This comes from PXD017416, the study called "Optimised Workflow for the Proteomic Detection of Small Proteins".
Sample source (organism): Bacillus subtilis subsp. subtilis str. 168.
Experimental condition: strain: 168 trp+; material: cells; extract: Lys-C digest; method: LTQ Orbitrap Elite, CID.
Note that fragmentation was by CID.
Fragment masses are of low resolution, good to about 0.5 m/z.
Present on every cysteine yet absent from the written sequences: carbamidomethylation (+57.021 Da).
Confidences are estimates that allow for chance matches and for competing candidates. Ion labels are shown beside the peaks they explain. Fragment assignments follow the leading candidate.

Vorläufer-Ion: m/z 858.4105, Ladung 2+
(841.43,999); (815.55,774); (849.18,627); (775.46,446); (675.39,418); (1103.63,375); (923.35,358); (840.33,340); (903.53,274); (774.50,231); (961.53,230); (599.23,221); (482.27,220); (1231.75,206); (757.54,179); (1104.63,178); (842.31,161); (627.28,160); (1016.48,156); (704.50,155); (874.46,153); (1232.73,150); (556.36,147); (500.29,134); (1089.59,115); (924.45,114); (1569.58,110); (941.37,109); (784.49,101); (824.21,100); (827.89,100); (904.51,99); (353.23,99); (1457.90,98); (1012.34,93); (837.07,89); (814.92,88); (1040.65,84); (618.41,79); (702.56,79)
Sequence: no confident match
Observed mass: 1714.806 Da